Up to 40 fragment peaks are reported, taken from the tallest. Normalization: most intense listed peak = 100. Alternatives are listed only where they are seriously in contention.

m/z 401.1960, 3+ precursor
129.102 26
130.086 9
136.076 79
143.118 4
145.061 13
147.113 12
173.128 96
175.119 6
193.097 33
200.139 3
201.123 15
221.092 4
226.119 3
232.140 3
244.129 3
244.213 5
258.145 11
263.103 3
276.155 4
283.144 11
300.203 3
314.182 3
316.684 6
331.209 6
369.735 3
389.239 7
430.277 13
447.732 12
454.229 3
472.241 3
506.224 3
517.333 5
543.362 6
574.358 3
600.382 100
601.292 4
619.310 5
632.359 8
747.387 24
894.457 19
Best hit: SGYFDDKLEK
Confidence: 99%
Precursor mass error: -0.1 ppm; Backbone bonds with an ion: 8 of 9; Precursor neutral mass: 1200.566 Da
Fragment assignments: 129.102 y1-18; 130.086 y1-17; 136.076 Imm-Y; 145.061 b2; 147.113 y1; 258.145 y2-18; 276.155 y2; 316.684 y5^2; 389.239 y3; 447.732 y7^2; 472.241 internal-DDKL; 506.224 internal-FDDK; 517.333 y4; 601.292 parent^2; 632.359 y5; 747.387 y6; 894.457 y7
Apparently also in the isolation window: TVGLVVGR (2+, m/z 400.75): 175.119 y1; 201.123 b2; 232.140 y2; 331.209 y3; 430.277 y4; 543.362 y5; 600.382 y6

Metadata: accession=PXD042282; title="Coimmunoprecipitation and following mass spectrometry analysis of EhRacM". Taxon: Entamoeba histolytica HM-1:IMSS. Sample conditions: strain: HM-1:IMSS; material: trophozoites; genotype: empty vector (pEhEx-HA mock); treatment: DSP crosslinking; medium: BIS medium; extract: anti-HA co-immunoprecipitation eluate. Digestion was done with trypsin. Mass spectrometer used: Orbitrap Fusion Lumos.